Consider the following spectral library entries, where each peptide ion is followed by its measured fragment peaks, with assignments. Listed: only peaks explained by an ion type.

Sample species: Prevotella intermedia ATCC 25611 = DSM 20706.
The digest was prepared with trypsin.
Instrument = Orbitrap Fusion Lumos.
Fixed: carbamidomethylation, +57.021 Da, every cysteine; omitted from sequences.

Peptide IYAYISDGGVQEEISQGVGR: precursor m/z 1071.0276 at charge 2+
* 136.075 | 25 "immonium Y"
* 175.119 | 24 "y1"
* 232.140 | 17 "y2"
* 235.107 | 13 "internal YA"
* 249.160 | 38 "a2"
* 277.155 | 64 "b2"
* 348.192 | 73 "b3"
* 388.230 | 23 "y4"
* 398.171 | 25 "internal YAY"
* 483.260 | 31 "a4"
* 511.255 | 29 "b4"
* 603.322 | 49 "y6"
* 716.409 | 16 "y7"
* 845.446 | 24 "y8"
* 974.494 | 22 "y9"
* 1062.021 | 15 "precursor-H2O(2+)"
* 1085.526 | 13 "y10-NH3"
* 1102.545 | 50 "y10"
* 1258.635 | 27 "y12"
* 1315.660 | 66 "y13"
* 1430.684 | 28 "y14"
* 1500.682 | 15 "y15-NH3"
* 1517.715 | 100 "y15"
* 1630.804 | 27 "y16"
Est. probability: 0.99

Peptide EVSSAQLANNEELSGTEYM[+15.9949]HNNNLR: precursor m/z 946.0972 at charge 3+
* 175.071 | 11 "internal SS"
* 175.119 | 22 "y1"
* 200.103 | 23 "internal AQ"
* 201.123 | 100 "a2"
* 211.108 | 21 "b2-H2O"
* 229.118 | 34 "b2"
* 244.093 | 12 "internal NE"
* 287.135 | 14 "internal SAQ"
* 298.140 | 27 "b3-H2O"
* 313.188 | 12 "internal AQL"
* 358.137 | 12 "internal NNE"
* 373.135 | 11 "internal NEE"
* 374.168 | 28 "internal SSAQ"
* 385.172 | 22 "b4-H2O"
* 402.246 | 13 "y3"
* 456.210 | 31 "b5-H2O"
* 487.179 | 15 "internal NNEE"
* 516.289 | 22 "y4"
* 584.268 | 11 "b6-H2O"
* 630.333 | 46 "y5"
* 697.354 | 14 "b7-H2O"
* 726.321 | 24 "y12(2+)"
* 767.391 | 55 "y6"
* 782.864 | 18 "y13(2+)"
* 850.430 | 28 "y7-CH4SO"
* 914.428 | 20 "y7"
* 968.925 | 20 "y16(2+)"
* 993.950 | 20 "y17-CH4SO(2+)"
* 1013.495 | 21 "y8-CH4SO"
* 1017.440 | 15 "y17-NH3(2+)"
* 1025.950 | 26 "y17(2+)"
* 1029.469 | 27 "y18-CH4SO(2+)"
* 1052.959 | 25 "y18-NH3(2+)"
* 1061.468 | 47 "y18(2+)"
* 1077.495 | 35 "y8"
* 1086.012 | 13 "y19-CH4SO(2+)"
* 1086.513 | 24 "y19-CH4SO(2+) 13C"
* 1109.500 | 13 "y19-NH3(2+)"
* 1118.008 | 22 "y19(2+)"
* 1142.535 | 21 "y9-CH4SO"
* 1173.532 | 21 "y20-NH3(2+)"
* 1206.532 | 17 "y9"
* 1243.580 | 13 "y10-CH4SO"
* 1300.605 | 32 "y11-CH4SO"
* 1307.584 | 13 "y10"
* 1364.604 | 31 "y11"
* 1387.636 | 43 "y12-CH4SO"
* 1451.633 | 47 "y12"
* 1500.722 | 24 "y13-CH4SO"
* 1564.723 | 20 "y13"
* 1629.766 | 14 "y14-CH4SO"
* 1693.761 | 11 "y14"
Est. probability: 0.99

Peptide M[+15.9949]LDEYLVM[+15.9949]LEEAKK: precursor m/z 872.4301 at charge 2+
* 129.102 | 29 "y1-H2O"
* 233.132 | 100 "a2"
* 261.127 | 49 "b2"
* 376.154 | 30 "b3"
* 475.288 | 24 "y4"
* 505.196 | 46 "b4"
* 668.259 | 22 "b5"
* 717.411 | 24 "y6"
* 800.449 | 24 "y7-CH4SO"
* 864.451 | 33 "y7"
* 899.517 | 39 "y8-CH4SO"
* 963.517 | 44 "y8"
* 1012.605 | 30 "y9-CH4SO"
* 1076.604 | 41 "y9"
* 1175.662 | 30 "y10-CH4SO"
* 1239.664 | 45 "y10"
* 1368.701 | 24 "y11"
* 1419.737 | 26 "y12-CH4SO"
* 1483.732 | 28 "y12"
* 1484.745 | 34 "y12 13C"
Est. probability: 0.99

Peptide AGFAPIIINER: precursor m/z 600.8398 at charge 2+
* 86.096 | 11 "immonium L/I"
* 101.071 | 4 "a2"
* 102.055 | 2 "immonium E"
* 120.080 | 33 "immonium F"
* 169.097 | 3 "internal AP"
* 175.119 | 7 "y1"
* 183.149 | 10 "internal PI-CO"
* 211.144 | 7 "internal PI"
* 244.092 | 3 "internal NE"
* 276.134 | 36 "b3"
* 319.176 | 7 "a4"
* 324.228 | 3 "internal PII"
* 347.171 | 5 "b4"
* 357.176 | 2 "internal INE"
* 418.204 | 5 "y3"
* 427.758 | 18 "y7(2+)"
* 463.277 | 2 "y8(2+)"
* 531.288 | 12 "y4"
* 644.372 | 25 "y5"
* 757.455 | 11 "y6"
* 837.484 | 2 "y7-NH3"
* 854.508 | 100 "y7"
* 925.544 | 11 "y8"
Est. probability: 0.99